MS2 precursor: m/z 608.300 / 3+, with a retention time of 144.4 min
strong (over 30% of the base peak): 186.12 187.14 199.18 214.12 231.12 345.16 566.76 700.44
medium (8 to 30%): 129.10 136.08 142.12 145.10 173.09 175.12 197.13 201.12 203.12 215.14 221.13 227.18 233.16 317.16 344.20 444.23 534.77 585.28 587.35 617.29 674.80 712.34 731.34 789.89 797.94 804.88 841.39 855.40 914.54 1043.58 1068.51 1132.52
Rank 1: ITFLDTPGHEAFTAM(+15.99)R, 60% or LTFLDTPGHEAFTAM(+15.99)R, 40%
The I/L forms fit the peaks equally well.
What each peak is (top candidate): y1 at 175.12; a2 at 187.14; b2-H2O at 197.13; b2 at 215.14; b3-H2O at 344.20; y10-CH4SO²⁺ at 534.77; y10²⁺ at 566.76; y11²⁺ at 617.29; y12²⁺ at 674.80; y6 at 712.34; y13²⁺ at 731.34; y14²⁺ at 804.88; y7 at 841.39; y15²⁺ at 855.40; y10-CH4SO at 1068.51; y10 at 1132.52

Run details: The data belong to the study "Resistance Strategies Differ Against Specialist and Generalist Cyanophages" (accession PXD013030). Sample conditions: organism: Synechococcus; treatment: cyanophage infection. Proteolysis: trypsin. The spectra come from Q Exactive, and fragmentation was by HCD.